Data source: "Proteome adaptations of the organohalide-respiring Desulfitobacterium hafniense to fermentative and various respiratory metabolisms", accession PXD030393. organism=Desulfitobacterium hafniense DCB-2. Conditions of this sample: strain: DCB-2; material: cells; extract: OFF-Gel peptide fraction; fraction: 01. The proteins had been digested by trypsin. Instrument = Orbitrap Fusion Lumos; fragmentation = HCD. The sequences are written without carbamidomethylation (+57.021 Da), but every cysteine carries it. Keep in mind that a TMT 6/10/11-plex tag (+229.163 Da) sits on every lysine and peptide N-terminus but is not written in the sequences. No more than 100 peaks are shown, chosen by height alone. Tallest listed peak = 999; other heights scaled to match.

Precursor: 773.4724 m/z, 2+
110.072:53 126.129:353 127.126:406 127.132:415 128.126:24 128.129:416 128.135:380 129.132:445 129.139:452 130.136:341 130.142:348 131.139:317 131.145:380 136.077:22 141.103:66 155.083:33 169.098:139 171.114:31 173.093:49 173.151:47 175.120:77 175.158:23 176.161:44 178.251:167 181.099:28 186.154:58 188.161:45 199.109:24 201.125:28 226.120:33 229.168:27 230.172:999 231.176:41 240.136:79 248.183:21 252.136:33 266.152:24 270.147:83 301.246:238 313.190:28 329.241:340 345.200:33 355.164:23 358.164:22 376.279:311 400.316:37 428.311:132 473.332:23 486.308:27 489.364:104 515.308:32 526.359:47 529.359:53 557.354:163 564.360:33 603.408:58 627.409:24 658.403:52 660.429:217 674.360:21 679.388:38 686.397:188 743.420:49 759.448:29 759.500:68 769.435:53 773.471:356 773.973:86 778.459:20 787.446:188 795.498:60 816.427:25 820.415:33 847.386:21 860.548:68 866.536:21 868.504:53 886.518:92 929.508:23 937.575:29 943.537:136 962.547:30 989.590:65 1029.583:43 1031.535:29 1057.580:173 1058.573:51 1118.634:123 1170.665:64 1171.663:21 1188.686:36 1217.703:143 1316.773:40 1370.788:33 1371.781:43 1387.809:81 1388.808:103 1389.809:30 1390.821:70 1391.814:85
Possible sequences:
1. VVEETVGNIK: 0.99
Modifications: only the fixed ones
Monoisotopic mass: 1544.9180 Da
Matched intensity: 79%
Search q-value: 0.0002
Source protein: Methyl-accepting chemotaxis sensory transducer with Cache sensor (Dhaf_3311, B8G2H9)
Residues: 607-616
Species: Desulfitobacterium hafniense
Measured neutral mass: 1544.930 Da
Order not fixed by the main ion series: none
Explained peaks: whole tag 230.172; tag reporter 129.139; tag reporter 129.132; tag reporter 128.129; tag reporter 127.132; tag reporter 127.126; tag reporter 128.135; tag reporter 131.145; prec++ 773.471; tag reporter 126.129; tag reporter 130.142; tag reporter 130.136; b1 329.241; tag reporter 131.139; y1 376.279; a1 301.246; y4 660.429; b5 787.446; b4 686.397; b8 1057.580; b3 557.354; y9 1217.703; b7 943.537; b2 428.311; y8 1118.634; y2 489.364; b6 886.518; prec++ isotope 773.973; y6 860.548; y5 759.500; y7 989.590; b9 1170.665; y3 603.408; a3 529.359; b5-H2O 769.435; b6-H2O 868.504; a4 658.403; a8 1029.583; whole tag isotope 231.176; a2 400.316; a5 759.448; TV internal 201.125; tag reporter 128.126; VEE internal 358.164; b9 isotope 1171.663